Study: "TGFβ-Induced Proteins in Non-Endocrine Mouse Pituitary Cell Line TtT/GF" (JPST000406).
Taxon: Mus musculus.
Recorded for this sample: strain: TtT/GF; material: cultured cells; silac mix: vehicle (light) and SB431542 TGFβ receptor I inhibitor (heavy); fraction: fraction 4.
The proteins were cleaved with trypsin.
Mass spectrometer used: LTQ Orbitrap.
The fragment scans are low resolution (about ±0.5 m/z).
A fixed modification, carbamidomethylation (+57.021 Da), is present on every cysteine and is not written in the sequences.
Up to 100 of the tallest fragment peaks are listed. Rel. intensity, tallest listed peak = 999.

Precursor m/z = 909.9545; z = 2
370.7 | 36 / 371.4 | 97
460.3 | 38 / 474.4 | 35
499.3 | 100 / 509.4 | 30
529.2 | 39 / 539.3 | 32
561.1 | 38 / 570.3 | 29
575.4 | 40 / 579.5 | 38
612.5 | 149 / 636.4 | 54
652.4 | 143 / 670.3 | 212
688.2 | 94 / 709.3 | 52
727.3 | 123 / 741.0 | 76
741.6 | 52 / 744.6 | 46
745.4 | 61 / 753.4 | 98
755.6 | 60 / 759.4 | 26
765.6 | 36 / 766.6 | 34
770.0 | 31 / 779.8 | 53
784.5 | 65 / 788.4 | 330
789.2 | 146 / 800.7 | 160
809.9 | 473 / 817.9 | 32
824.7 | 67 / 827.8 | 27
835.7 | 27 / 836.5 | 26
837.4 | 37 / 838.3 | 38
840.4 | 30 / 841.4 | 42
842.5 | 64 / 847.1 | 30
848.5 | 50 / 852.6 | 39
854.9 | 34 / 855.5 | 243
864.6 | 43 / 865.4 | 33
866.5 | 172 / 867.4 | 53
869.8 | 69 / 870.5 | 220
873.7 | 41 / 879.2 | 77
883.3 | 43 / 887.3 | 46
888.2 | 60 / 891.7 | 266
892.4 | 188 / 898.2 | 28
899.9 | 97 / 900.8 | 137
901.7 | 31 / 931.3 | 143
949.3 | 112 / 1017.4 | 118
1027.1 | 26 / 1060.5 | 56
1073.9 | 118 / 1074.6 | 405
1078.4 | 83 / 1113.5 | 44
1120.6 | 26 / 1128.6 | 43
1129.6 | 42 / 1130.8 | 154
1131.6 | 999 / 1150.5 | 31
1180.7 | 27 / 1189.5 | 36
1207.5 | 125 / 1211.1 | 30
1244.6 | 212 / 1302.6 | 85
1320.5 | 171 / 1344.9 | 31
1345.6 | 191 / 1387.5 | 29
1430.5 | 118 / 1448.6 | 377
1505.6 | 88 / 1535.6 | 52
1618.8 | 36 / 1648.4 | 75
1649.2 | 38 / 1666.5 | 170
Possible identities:
1) TVLCTLGGFEELQSMK[Label:13C(6)]: very strong
PTMs: a heavy SILAC label on K16 | Error: -3.0 ppm | Explained intensity: 54% | Bond coverage: 14 of 15 | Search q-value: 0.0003 | Precursor neutral mass: 1817.894 Da
Peak labels:
y4	499.3
b5	575.4
y5	612.5
b6-H2O	670.3
b6	688.2
b7-H2O	727.3
b7	745.4
y13^2	753.4
y14^2	809.9
y7	870.5
prec-H2O^2	900.8
b9-H2O	931.3
b9	949.3
y8	1017.4
b10-H2O	1060.5
y9	1074.6
b10	1078.4
y10-H2O	1113.5
y10	1131.6
b11-H2O	1189.5
b11	1207.5
y11	1244.6
b12-H2O	1302.6
b12	1320.5
y12	1345.6
b13-H2O	1430.5
b13	1448.6
y13	1505.6
b14	1535.6
y14	1618.8
b15	1666.5